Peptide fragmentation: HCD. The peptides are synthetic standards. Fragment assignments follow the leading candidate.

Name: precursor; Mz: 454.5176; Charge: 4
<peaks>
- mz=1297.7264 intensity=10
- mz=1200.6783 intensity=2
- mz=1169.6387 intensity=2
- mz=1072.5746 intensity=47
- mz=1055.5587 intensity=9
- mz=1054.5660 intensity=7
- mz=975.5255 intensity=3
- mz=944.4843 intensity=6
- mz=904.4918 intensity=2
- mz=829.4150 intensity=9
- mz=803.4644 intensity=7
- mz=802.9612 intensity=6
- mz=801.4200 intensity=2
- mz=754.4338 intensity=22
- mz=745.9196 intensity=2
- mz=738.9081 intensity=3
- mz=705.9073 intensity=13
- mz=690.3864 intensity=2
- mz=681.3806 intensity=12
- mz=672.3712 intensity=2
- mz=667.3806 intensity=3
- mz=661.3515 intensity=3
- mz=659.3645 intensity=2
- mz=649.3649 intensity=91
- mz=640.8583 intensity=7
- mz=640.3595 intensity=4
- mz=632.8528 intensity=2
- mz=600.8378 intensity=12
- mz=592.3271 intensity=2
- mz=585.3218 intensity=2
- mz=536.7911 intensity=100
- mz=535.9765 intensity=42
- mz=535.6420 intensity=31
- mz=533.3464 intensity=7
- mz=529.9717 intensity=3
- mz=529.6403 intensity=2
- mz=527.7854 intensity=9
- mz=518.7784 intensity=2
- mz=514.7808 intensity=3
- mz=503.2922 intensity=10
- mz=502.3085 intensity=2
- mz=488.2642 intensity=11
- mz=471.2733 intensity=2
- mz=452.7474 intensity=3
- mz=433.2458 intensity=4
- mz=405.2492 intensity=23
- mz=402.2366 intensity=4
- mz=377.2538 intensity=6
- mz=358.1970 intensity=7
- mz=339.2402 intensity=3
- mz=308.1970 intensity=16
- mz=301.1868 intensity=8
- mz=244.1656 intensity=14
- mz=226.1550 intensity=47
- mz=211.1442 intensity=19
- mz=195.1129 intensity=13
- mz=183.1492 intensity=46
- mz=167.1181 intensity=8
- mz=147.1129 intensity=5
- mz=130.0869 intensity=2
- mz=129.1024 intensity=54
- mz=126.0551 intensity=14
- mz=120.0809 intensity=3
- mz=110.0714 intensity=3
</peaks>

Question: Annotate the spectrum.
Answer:
y11^2+	536.7911
y13^2+	649.3649
y1-18	129.1024
y11	1072.5746
y2-18	226.1550
a2	183.1492
y16^3+ M+1	535.9765
y16^3+	535.6420
b4	405.2492
y15^2+	754.4338
b2	211.1442
b3	308.1970
y2	244.1656
int. PP	195.1129
y14^2+	705.9073
y12^2+	600.8378
y10^2+	488.2642
y13	1297.7264
y15^3+	503.2922
y11-18^2+	527.7854
int. PP-28	167.1181
y3	301.1868
y16^2+ M+1	803.4644
y11-18	1054.5660
y11^3+	358.1970
y13-17^2+	640.8583
int. PPLPK	533.3464
a4	377.2538
y16^2+	802.9612
y1	147.1129
y13^3+	433.2458
y13-18^2+	640.3595
y4	402.2366
y9^2+	452.7474
y10	975.5255
y7	661.3515
int. LPK	339.2402
y15-17^2+	745.9196
y1-17	130.0869
y12	1200.6783
y9	904.4918
y12-17^2+	592.3271

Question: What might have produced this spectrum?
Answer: IPPPLPKPASRTASTGPK
Reliability: 99%

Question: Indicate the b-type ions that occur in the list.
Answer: b2, b3 and b4.

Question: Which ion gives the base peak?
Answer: The signal at m/z 536.7911 corresponds to y11^2+, namely the last 11 residues (PASRTASTGPK), charge 2+.

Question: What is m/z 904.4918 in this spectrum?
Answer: m/z 904.4918 is due to y9, that is, the last 9 residues (SRTASTGPK), charge 1+.

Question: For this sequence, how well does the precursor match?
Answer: Theoretical m/z 454.5176; mass error -0.1 ppm.